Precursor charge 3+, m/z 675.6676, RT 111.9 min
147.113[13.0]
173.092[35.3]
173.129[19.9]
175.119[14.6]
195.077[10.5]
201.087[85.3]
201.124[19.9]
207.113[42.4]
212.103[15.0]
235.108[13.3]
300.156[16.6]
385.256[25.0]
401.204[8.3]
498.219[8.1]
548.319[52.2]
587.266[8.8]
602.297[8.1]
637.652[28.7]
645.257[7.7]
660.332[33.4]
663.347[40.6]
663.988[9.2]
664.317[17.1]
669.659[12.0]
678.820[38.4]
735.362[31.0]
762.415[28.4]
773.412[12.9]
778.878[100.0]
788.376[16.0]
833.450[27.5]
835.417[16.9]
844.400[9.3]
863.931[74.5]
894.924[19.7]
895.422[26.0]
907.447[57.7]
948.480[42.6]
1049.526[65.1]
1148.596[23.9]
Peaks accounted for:
778.878 → y13++
863.931 → y15++
907.447 → y16++
678.820 → y11++
735.362 → y12++
637.652 → y17+++
835.417 → y14++
212.103 → b2
175.119 → y1
669.659 → parent-H2O+++
195.077 → b2-NH3
Peptide call: NPSGISIC(nem)TRPAEENVGR
Reliability: fairly confident
Modified residues: N-ethylmaleimide on C8
Mass error: +3.2 ppm
Matched intensity: 35%
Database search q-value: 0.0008
Species: Drosophila melanogaster
Order not shown by the fragments: C8-G17
Probably mixed in: AEVTDAVDYPIR (2+), giving b2 201.087, b3 300.156, y3 385.256, b4 401.204, y4 548.319, b6 587.266, y5 663.347, y6 762.415, y7 833.450, y8 948.480, y9 1049.526, y10 1148.596

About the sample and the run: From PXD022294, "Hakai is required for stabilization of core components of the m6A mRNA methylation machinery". Sample origin: Drosophila melanogaster. Recorded for this sample: strain: S2R+; material: cells; genotype: control knockdown (lacZ dsRNA). The enzyme used for digestion was trypsin. The peptide ions were fragmented by HCD; the mass spectrometer was Q Exactive Plus.